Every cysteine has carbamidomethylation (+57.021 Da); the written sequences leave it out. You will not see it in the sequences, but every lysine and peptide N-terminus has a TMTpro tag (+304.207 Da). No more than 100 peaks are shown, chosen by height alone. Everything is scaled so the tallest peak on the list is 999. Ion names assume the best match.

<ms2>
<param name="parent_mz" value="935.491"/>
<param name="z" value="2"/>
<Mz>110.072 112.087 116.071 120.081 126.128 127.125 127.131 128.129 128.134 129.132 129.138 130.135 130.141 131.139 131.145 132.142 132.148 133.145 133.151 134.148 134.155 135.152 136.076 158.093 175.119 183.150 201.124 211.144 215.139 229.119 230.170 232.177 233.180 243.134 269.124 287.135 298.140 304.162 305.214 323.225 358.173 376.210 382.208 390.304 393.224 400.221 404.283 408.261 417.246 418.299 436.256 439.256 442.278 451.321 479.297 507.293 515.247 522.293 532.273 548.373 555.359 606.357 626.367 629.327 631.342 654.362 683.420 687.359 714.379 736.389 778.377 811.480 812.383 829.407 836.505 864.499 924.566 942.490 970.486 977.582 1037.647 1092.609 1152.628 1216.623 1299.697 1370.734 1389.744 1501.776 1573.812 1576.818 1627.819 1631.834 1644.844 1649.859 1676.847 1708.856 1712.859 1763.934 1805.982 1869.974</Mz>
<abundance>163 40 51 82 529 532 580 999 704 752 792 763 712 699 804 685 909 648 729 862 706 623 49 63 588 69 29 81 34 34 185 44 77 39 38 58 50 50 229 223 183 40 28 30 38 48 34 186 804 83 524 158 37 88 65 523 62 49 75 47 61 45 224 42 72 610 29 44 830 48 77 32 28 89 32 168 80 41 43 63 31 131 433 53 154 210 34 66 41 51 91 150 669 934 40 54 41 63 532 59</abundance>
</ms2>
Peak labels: y1 +R (175.119), y2 +E (304.162), y3 +L (417.246), y4 +D (532.273), y5 +V (631.342), y6 +M[Oxidation] (778.377), y10 (1216.623), b1 +M (436.256), b2 +A (507.293), b3 +F (654.362), b5 +PL (864.499), b6 +L (977.582), b7 +D (1092.609), y1-NH3 (158.093), y2-NH3 (287.135), y3-NH3 (400.221), y4-NH3 (515.247), y6-CH4SO (714.379), y7-CH4SO (829.407), y8-CH4SO (942.490), y10-CH4SO (1152.628), y11-CH4SO (1299.697), y12-CH4SO (1370.734), b10-CH4SO (1389.744), a1 (408.261), a2 (479.297), a3 (626.367), a5 (836.505), p (1869.974), int PLLD (439.256), imm R-NH3 (112.087), imm F (120.081), intact tag (305.214), reporter (126.128), reporter (127.125), reporter (127.131), reporter (128.129), reporter (128.134), reporter (129.132), reporter (129.138), reporter (130.135), reporter (130.141), reporter (131.139), reporter (131.145), reporter (132.142), reporter (132.148), reporter (133.145), reporter (133.151), reporter (134.148), reporter (134.155), reporter (135.152)
Best hit: MAFPLLDM[Oxidation]VDLER, probability 99%
Modified residues: oxidation on M8 | Formula: C77[13C]7H137N17[15N]2O24S2 | Bond coverage: 11 of 12 | From protein: Haloacid dehalogenase-like hydrolase domain-containing 5 (HDHD5, Q9BXW7) | Protein positions: 162-174 | Observed mass: 1868.967 Da | Order not fixed by the main ion series: P4-L5

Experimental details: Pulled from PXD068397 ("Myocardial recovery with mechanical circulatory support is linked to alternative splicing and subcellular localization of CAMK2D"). Source species: Homo sapiens. Proteolysis: trypsin. MS/MS acquired on Q Exactive HF-X. Charge deconvolution was applied to those fragments whose charge was readable.